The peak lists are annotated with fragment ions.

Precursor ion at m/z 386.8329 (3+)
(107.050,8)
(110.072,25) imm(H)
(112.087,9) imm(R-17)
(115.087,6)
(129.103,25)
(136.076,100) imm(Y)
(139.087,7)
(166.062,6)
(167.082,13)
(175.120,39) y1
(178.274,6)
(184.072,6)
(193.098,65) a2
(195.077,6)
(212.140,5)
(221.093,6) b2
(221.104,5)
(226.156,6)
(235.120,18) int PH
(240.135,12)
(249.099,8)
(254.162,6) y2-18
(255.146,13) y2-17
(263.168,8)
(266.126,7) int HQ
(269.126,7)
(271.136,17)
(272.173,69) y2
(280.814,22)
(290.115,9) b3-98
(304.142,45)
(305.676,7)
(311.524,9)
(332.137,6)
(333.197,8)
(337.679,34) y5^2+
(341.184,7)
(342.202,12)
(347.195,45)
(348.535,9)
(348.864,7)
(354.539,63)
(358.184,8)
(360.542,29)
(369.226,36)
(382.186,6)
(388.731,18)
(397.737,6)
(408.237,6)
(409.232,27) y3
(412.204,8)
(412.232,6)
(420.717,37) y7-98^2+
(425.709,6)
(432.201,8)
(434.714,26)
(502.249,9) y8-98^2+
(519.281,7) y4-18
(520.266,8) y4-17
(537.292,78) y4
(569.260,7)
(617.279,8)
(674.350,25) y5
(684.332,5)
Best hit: GYS(+79.97)PHQHPR, 0.99
Mods: phosphorylation on S3 | Chemical formula: C47H68N17O16P | Monoisotopic mass: 1157.4768 Da | Matched intensity: 51% | Cleavages seen: 6 of 8 | Residues whose order the peaks leave open: G1-Y2, S3-P4

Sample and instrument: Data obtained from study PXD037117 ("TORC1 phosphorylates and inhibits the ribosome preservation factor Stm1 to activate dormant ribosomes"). The study covers Saccharomyces cerevisiae and Homo sapiens. Recorded for this sample: extract: phosphopeptides (Fe(III)-IMAC enrichment). Note that the instrument was Orbitrap Fusion Lumos.